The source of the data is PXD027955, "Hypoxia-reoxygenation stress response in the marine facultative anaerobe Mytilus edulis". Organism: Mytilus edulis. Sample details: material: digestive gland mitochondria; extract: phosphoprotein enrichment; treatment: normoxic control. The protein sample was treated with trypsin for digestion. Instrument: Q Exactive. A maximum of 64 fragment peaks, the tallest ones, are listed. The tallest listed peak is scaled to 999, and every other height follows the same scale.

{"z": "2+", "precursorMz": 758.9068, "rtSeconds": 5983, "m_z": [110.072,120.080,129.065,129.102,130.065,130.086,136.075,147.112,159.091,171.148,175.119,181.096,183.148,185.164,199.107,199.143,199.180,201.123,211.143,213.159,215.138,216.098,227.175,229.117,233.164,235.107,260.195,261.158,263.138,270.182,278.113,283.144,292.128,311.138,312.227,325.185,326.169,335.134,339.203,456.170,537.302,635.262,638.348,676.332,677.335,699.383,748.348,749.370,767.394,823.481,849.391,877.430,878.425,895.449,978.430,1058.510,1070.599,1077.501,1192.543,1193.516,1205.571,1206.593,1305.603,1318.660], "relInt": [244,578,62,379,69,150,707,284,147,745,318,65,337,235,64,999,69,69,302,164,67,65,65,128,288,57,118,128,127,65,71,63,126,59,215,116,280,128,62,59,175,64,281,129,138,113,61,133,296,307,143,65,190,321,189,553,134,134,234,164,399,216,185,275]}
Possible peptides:
  VVLFYQETGGYLK 99%
Modified residues: none
Formula: C73H109N15O20
Calculated mass: 1515.7973 Da
Mass error: +1.1 ppm
Intensity explained: 60%
Measured neutral mass: 1515.799 Da
Labelled peaks:
mz,ion
147.11,y1
260.20,y2
537.30,y5
638.35,y6
767.39,y7
895.45,y8
1058.51,y9
1205.57,y10
1318.66,y11
199.14,b2
312.23,b3
129.10,y1-H2O
130.09,y1-NH3
877.43,y8-H2O
878.43,y8-NH3
171.15,a2
185.16,internal VL-CO
213.16,internal VL
216.10,internal TGG
233.16,internal LF-CO
261.16,internal LF
278.11,internal GGY
283.14,internal FY-CO
292.13,internal YQ
311.14,internal FY
120.08,immonium F
136.08,immonium Y